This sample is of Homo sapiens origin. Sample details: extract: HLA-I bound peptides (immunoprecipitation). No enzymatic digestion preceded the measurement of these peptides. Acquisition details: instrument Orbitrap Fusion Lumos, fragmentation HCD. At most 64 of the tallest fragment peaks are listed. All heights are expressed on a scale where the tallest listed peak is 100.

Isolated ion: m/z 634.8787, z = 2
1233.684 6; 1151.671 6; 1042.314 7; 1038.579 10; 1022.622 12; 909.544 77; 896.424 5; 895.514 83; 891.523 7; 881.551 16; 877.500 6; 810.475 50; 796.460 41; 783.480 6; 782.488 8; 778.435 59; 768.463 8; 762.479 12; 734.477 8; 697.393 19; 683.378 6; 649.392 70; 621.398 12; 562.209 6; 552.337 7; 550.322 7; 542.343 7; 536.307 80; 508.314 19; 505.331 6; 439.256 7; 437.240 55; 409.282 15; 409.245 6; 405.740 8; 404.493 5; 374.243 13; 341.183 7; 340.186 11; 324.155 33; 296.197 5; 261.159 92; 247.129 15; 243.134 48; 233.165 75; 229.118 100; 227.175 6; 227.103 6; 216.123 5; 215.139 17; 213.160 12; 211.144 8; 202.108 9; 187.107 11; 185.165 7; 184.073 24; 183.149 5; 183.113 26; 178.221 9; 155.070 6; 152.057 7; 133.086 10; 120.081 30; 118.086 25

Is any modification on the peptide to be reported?
No, none to report.

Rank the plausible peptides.
FLLPPELVLEV (prob. 99%)

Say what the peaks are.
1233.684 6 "?"; 1151.671 6 "b10"; 1042.314 7 "?"; 1038.579 10 "?"; 1022.622 12 "b9"; 909.544 77 "b8"; 896.424 5 "?"; 895.514 83 "y8"; 891.523 7 "?"; 881.551 16 "a8"; 877.500 6 "y8-H2O"; 810.475 50 "b7"; 796.460 41 "?"; 783.480 6 "?"; 782.488 8 "?"; 778.435 59 "?"; 768.463 8 "?"; 762.479 12 "?"; 734.477 8 "?"; 697.393 19 "b6"; 683.378 6 "?"; 649.392 70 "PPELVL internal"; 621.398 12 "?"; 562.209 6 "?"; 552.337 7 "PELVL internal"; 550.322 7 "?"; 542.343 7 "?"; 536.307 80 "PPELV internal"; 508.314 19 "?"; 505.331 6 "?"; 439.256 7 "PELV internal"; 437.240 55 "LPPE internal"; 409.282 15 "?"; 409.245 6 "?"; 405.740 8 "?"; 404.493 5 "?"; 374.243 13 "b3"; 341.183 7 "?"; 340.186 11 "PEL internal"; 324.155 33 "PPE internal"; 296.197 5 "?"; 261.159 92 "b2"; 247.129 15 "y2"; 243.134 48 "EL internal"; 233.165 75 "a2"; 229.118 100 "y2-H2O"; 227.175 6 "LL internal"; 227.103 6 "PE internal"; 216.123 5 "?"; 215.139 17 "EL-CO internal"; 213.160 12 "LV internal"; 211.144 8 "LP internal"; 202.108 9 "?"; 187.107 11 "?"; 185.165 7 "LV-CO internal"; 184.073 24 "?"; 183.149 5 "LP-CO internal"; 183.113 26 "?"; 178.221 9 "?"; 155.070 6 "?"; 152.057 7 "?"; 133.086 10 "?"; 120.081 30 "imm. F"; 118.086 25 "y1"

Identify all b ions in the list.
b2, b3, b6, b7, b8, b9 and b10.

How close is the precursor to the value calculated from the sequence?
Calculated m/z 634.8787 implies an error of +0.1 ppm.